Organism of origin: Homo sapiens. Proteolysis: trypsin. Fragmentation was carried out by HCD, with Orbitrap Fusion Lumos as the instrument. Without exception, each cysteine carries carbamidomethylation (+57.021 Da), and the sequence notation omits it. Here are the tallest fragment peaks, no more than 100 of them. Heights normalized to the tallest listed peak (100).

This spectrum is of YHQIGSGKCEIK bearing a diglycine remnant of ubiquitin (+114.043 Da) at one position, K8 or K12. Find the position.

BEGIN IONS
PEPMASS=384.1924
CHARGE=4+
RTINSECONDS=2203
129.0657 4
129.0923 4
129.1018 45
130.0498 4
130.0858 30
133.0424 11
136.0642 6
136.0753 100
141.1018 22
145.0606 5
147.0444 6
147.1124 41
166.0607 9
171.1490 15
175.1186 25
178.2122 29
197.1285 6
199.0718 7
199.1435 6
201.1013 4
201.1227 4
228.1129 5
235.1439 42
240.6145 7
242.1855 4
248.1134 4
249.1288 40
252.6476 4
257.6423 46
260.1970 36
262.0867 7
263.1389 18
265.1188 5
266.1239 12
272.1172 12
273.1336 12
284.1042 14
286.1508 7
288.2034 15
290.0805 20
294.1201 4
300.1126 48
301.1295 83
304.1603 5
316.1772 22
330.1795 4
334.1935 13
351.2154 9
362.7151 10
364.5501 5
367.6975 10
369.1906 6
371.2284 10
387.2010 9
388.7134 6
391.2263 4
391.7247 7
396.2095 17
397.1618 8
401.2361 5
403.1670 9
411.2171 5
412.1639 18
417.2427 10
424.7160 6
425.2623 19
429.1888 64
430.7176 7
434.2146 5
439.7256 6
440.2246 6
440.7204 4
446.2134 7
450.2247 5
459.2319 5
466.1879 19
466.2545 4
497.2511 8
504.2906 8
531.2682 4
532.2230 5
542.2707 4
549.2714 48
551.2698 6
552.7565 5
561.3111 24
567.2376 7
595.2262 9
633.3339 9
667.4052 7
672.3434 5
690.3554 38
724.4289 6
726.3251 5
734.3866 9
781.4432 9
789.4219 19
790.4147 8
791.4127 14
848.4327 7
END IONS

A modification at K8 accounts for y1 at 147.1124, y2 at 260.1970 and y4 at 549.2714, whereas one at K12 does not. K8 is the site: YHQIGSGK[GG]CEIK.

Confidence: high, 99%
Fragment assignments:
m/z 129.1018: y1-H2O
m/z 130.0858: y1-NH3
m/z 133.0424: imm C(cam)
m/z 136.0753: imm Y
m/z 147.1124: y1
m/z 242.1855: y2-H2O
m/z 260.1970: y2
m/z 273.1336: a2
m/z 301.1295: b2
m/z 369.1906: y9(3+)
m/z 371.2284: y3-H2O
m/z 387.2010: y5-H2O(2+)
m/z 396.2095: y5(2+)
m/z 403.1670: CEI internal
m/z 412.1639: b3-NH3
m/z 424.7160: y6(2+)
m/z 429.1888: b3
m/z 459.2319: y7-H2O(2+)
m/z 531.2682: y4-H2O
m/z 542.2707: b4
m/z 549.2714: y4
m/z 726.3251: b7-NH3
m/z 791.4127: y5
m/z 848.4327: y6